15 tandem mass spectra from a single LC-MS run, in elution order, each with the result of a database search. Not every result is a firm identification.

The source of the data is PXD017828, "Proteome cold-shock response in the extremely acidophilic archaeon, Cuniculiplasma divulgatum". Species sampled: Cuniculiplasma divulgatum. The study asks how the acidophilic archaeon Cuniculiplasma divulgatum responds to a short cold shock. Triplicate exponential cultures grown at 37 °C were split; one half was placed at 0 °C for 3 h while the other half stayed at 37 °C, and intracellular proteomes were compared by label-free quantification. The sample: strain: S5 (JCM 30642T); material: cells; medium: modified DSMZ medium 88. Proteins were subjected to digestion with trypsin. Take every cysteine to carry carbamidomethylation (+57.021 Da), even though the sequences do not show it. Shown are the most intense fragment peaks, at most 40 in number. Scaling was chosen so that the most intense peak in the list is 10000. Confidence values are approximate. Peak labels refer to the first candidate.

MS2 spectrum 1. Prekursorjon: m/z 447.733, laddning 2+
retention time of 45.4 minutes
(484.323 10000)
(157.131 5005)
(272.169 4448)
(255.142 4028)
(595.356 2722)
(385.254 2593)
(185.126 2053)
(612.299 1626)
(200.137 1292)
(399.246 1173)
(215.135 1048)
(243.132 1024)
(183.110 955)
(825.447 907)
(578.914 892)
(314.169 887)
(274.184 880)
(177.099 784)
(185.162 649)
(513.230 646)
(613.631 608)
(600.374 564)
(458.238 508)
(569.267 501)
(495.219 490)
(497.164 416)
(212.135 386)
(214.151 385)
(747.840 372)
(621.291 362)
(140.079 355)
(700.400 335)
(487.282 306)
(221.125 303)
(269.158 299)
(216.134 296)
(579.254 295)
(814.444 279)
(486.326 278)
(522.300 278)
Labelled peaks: none
Candidate: YNILDEK [0.30]

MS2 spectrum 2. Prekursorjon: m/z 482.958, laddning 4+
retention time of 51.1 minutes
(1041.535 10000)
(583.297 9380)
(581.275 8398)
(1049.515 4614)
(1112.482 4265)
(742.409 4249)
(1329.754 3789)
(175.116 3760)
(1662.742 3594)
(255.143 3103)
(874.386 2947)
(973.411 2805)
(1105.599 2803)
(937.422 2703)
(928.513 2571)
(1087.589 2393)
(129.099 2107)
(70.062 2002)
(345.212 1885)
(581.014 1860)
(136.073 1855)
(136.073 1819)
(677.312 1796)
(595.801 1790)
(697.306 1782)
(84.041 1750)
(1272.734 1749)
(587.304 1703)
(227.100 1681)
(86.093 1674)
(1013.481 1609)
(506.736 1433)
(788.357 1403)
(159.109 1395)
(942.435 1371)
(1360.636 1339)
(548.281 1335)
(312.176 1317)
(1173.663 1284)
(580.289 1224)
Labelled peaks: none
Candidate: unknown

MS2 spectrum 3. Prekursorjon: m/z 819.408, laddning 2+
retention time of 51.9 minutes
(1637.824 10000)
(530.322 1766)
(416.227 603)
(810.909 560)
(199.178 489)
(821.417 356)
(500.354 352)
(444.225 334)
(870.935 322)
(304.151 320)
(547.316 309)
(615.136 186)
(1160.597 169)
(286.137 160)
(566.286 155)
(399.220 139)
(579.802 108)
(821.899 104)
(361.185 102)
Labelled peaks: none
Candidate: unknown

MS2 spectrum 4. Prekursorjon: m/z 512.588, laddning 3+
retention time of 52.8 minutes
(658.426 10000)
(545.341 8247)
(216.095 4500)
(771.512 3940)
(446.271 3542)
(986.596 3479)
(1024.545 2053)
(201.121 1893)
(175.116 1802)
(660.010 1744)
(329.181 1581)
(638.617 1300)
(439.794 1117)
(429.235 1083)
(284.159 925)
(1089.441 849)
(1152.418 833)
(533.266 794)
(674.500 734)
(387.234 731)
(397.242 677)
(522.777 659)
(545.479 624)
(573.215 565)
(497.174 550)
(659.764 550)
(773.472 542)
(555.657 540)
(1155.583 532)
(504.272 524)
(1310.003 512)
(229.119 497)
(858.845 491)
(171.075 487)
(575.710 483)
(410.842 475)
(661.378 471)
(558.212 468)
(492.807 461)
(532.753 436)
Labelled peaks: none
Candidate: no reliable match

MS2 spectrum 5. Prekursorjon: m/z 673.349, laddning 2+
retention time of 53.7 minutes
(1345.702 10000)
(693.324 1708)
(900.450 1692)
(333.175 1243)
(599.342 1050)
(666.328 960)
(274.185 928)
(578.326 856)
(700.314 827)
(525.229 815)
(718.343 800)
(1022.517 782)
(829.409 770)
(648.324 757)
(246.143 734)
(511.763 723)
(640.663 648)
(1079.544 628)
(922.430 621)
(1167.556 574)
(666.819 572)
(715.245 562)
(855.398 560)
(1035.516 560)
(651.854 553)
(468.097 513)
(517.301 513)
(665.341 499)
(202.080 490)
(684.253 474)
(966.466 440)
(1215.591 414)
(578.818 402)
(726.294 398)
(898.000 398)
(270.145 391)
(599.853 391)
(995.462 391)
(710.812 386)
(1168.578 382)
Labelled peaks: none
Candidate: no confident match

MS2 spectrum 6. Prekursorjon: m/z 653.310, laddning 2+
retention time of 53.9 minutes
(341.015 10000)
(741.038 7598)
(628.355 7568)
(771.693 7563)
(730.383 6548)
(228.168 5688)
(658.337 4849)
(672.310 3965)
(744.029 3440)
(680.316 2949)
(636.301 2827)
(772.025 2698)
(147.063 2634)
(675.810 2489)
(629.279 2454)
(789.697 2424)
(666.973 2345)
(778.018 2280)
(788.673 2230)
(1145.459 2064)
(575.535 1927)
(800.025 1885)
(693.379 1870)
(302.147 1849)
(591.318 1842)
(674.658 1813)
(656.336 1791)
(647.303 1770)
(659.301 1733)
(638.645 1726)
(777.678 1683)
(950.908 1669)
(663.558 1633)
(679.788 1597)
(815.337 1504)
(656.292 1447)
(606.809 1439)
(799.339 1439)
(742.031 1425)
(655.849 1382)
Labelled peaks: none
Candidate: no confident match

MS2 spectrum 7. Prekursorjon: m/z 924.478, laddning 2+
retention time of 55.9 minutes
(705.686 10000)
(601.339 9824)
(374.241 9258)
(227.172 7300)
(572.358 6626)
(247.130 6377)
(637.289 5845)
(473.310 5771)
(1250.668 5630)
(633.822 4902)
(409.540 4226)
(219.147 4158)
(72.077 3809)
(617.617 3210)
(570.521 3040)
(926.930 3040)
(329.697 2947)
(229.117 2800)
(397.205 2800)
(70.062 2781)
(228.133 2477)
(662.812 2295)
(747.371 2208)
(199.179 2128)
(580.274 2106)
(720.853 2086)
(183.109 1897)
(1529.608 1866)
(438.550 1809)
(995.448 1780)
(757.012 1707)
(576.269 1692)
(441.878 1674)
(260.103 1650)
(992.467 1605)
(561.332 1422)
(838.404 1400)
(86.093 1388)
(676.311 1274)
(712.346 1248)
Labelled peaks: none
Candidate: no peptide assigned

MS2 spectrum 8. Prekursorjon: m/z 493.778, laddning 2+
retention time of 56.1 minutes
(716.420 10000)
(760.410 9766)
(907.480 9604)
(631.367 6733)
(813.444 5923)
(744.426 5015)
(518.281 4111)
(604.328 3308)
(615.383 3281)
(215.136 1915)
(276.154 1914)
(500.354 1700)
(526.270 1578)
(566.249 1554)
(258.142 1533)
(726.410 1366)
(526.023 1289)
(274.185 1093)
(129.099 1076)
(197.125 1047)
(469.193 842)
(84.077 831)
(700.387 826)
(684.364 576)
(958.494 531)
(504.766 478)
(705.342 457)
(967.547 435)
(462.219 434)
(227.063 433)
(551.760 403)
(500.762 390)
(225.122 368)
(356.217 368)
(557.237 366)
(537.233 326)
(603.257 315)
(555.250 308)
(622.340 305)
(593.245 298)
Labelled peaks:
274.185: y2
500.354: y4
615.383: y5
744.426: y6
726.410: y6-H2O
225.122: b2-H2O
469.193: b4-H2O
215.136: a2
Candidate: ELEDLLVR [0.90]

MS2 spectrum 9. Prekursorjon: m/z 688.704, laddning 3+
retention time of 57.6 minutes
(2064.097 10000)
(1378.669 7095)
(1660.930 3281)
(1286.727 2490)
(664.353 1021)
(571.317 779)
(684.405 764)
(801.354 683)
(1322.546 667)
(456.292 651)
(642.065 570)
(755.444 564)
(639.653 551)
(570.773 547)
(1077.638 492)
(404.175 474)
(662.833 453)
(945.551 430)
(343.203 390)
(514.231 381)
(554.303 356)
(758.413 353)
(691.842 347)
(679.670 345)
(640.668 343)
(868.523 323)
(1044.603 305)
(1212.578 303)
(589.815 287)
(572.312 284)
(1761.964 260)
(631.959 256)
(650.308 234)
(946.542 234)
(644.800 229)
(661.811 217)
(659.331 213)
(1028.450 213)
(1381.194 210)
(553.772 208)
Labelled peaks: none
Candidate: no reliable match

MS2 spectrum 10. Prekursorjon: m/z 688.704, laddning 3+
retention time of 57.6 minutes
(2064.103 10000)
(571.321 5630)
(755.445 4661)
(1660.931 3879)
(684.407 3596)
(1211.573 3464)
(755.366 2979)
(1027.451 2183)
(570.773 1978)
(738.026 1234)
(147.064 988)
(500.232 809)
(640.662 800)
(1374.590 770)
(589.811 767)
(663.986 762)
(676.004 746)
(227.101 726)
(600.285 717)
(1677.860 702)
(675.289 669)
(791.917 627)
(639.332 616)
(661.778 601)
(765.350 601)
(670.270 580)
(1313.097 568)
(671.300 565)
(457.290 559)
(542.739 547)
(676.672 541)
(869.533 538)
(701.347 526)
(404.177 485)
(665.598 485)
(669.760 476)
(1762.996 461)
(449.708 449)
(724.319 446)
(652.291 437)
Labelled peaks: none
Candidate: none found

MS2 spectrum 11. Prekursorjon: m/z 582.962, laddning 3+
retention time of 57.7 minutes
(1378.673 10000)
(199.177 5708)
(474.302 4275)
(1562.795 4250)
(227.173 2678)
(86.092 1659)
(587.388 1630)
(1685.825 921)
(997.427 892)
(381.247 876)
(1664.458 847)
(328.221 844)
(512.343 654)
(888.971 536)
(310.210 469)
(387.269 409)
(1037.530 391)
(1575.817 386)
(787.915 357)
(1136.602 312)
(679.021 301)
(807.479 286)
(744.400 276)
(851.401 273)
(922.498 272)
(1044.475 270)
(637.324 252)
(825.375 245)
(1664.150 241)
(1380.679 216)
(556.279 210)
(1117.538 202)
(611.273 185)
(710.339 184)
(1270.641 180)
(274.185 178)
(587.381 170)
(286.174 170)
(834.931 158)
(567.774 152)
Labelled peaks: none
Candidate: unknown

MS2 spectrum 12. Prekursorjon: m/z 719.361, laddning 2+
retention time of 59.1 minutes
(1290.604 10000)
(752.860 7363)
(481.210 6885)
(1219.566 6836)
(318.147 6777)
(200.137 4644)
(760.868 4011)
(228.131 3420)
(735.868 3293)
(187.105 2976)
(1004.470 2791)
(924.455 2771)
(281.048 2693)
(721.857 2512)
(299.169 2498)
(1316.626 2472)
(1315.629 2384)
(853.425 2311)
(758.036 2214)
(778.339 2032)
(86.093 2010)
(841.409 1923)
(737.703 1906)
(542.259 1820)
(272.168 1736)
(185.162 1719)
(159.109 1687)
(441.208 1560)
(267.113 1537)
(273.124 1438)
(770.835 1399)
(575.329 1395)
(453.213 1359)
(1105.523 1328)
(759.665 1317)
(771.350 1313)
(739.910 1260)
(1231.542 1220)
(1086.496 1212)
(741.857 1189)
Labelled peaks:
1105.523: b9
Candidate: FGKEWVDRSWK [0.35]

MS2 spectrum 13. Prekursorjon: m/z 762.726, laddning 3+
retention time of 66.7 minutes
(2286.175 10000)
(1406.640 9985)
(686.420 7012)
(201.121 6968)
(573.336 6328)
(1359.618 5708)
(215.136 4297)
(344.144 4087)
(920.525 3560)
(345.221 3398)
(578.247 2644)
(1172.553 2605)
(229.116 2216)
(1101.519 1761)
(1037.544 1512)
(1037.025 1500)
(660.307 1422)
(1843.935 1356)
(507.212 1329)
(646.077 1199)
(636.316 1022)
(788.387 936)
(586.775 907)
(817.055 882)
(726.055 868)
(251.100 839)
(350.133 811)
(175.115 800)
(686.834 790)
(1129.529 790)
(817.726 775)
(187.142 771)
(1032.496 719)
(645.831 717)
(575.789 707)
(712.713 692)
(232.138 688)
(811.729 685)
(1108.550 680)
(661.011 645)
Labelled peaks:
1843.935: y17
215.136: b2
788.387: b14-H2O++
187.142: a2
2286.175: precursor
Candidate: TLDIGNIVEECHVIVTATSSK [0.30]

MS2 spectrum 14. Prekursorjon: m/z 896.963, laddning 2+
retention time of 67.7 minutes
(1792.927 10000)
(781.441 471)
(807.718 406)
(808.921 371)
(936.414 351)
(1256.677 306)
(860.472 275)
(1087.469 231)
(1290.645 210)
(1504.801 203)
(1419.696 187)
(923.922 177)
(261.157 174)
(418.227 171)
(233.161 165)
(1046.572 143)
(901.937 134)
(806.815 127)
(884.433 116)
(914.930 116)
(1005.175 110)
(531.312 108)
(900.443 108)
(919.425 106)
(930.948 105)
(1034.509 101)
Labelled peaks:
860.472: y7
1034.509: b9
1792.927: precursor
Candidate: NGEYVLKETGELVWR [0.60]

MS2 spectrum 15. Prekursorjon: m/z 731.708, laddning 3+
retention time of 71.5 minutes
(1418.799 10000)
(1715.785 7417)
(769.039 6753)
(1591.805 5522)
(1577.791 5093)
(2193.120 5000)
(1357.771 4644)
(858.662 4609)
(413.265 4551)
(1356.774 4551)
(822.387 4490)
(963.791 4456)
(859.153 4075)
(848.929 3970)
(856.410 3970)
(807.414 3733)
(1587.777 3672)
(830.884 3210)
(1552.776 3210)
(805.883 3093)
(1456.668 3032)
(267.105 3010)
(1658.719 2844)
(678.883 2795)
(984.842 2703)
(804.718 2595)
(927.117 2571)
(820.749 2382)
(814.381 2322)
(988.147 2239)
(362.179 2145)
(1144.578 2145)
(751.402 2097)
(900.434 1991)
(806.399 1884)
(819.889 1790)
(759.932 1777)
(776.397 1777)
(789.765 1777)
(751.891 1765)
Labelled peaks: none
Candidate: no confident match